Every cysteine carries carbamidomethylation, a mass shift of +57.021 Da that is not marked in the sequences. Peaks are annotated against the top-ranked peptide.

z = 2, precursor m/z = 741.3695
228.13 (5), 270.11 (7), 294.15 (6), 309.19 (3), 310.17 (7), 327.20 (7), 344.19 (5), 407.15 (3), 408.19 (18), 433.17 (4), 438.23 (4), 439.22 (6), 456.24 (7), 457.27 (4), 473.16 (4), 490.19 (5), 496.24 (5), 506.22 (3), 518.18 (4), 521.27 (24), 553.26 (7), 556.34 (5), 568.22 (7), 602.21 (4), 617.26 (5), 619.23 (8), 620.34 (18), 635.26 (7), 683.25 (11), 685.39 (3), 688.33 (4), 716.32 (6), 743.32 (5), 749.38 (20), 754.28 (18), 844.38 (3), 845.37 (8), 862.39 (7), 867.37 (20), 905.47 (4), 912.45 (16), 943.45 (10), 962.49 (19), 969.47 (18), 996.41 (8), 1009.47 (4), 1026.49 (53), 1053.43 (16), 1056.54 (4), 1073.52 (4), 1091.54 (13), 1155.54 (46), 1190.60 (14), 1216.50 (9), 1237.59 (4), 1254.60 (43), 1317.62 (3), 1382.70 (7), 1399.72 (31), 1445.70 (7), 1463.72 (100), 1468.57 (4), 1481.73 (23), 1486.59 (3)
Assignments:
- y9+, 1026.49
- y10+, 1155.54
- y11+, 1254.60
- y4+, 521.27
- precursor+, 1481.73
- y6+, 749.38
- y9-CH4SO+, 962.49
- y8+, 969.47
- y5+, 620.34
- y3+, 408.19
- y7+, 912.45
- y11-CH4SO+, 1190.60
- y10-CH4SO+, 1091.54
- b9-H2O+, 943.45
- b8-NH3+, 845.37
- b3-NH3+, 310.17
- b6-NH3+, 553.26
- b3+, 327.20
- b4+, 456.24
- b8+, 862.39
- b7-NH3+, 716.32
- b4-NH3+, 439.22
- y2+, 294.15
- b2+, 228.13
- y3-CH4SO+, 344.19
- b5-NH3+, 496.24
- y5-CH4SO+, 556.34
- y4-CH4SO+, 457.27
- b10-H2O+, 1056.54
- y8-CH4SO+, 905.47
- b4-H2O+, 438.23
- y9-NH3+, 1009.47
- b3-H2O+, 309.19
- y6-CH4SO+, 685.39
- internal EGGY, 407.15
- b8-H2O+, 844.38
- b12-H2O+, 1317.62
Proposed peptide: QVVEGGYEVLNM[Oxidation]K
Confidence: very high, 99%
Mods: oxidation on M12; Formula: C64H104N16O22S; Mass error: +0.9 ppm; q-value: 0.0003; Protein: L-lactate dehydrogenase C chain (Ldhc, P00342); Residues: 233-245; Measured neutral mass: 1480.724 Da; Residues the ladder does not order: Q1-V2, M12-K13

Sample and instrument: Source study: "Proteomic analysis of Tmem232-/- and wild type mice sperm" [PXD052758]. The specimen is from Mus musculus. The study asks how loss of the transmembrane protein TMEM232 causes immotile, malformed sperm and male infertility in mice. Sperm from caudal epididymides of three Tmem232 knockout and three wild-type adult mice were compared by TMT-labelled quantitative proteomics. The sample: material: sperm from caudal epididymis; time: 8 weeks old; multiplexed genotypes: Tmem232 knockout and wild type. enzyme=trypsin. The peptides were measured on timsTOF Pro. These are deconvoluted peaks, so an ion of higher charge, the precursor included, can appear at its 1+ m/z.